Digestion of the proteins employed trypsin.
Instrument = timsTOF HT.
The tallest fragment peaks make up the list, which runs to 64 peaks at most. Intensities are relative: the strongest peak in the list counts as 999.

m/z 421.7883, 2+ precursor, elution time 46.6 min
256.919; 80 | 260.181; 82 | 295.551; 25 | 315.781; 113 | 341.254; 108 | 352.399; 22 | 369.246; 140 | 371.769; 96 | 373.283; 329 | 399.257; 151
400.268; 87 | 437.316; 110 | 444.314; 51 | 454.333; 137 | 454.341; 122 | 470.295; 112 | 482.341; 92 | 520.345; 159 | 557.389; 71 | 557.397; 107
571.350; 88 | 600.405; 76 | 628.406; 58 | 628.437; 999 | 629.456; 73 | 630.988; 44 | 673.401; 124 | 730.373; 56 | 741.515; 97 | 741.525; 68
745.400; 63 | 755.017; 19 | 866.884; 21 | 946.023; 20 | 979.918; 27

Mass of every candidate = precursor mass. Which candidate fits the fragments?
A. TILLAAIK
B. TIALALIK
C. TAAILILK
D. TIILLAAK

B; TIALALIK.

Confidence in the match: 99%
Peak assignments: IALA internal = 369.246, y3 = 373.283, b4 = 399.257, y4 = 444.314, b5 = 470.295, y5 = 557.397, y6 = 628.437, y7 = 741.525